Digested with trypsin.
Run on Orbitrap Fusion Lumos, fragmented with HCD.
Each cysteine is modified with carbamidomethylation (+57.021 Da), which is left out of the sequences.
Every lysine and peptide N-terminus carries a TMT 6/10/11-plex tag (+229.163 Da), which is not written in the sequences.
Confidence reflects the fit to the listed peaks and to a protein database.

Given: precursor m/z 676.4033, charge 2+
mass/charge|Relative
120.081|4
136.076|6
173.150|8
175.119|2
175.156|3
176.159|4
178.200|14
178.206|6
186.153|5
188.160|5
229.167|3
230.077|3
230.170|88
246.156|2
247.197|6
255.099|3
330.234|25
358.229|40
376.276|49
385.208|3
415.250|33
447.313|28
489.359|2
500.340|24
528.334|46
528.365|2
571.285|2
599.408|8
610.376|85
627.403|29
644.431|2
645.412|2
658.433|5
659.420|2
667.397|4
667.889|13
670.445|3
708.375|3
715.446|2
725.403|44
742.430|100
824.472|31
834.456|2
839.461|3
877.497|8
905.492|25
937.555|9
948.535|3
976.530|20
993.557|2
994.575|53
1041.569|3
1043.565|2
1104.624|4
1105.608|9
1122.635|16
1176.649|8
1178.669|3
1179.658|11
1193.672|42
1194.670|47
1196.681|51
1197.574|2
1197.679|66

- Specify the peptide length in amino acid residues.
  Number of residues: 8.

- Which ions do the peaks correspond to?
  y1 +K at 376.276 | y2 +A at 447.313 | y3 +Y at 610.376 | y4 +D at 725.403 | y5 +V at 824.472 | y6 +L at 937.555 | y7 +G at 994.575 | b1 +Q at 358.229 | b2 +G at 415.250 | b3 +L at 528.334 | b4 +V at 627.403 | b5 +D at 742.430 | b6 +Y at 905.492 | b7 +A at 976.530 | y4-NH3 at 708.375 | a1 at 330.234 | a3 at 500.340 | a4 at 599.408 | a6 at 877.497 | a7 at 948.535 | precursor-H2O²⁺ at 667.397 | precursor-NH3²⁺ at 667.889 | int(GLVD) at 385.208 | imm(Y) at 136.076 | intact tag at 230.170

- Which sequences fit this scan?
  1. QGLVDYAK | 0.99

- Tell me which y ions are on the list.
  y1, y2, y3, y4, y5, y6 and y7.

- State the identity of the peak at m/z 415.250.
  The signal at m/z 415.250 is annotated b2: the first 2 residues (QG), charge 1+.

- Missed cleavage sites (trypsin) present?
  Count: 0.

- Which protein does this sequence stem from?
  Large ribosomal subunit protein uL10m (Mrpl10, Q3TBW2), residues 189 to 196.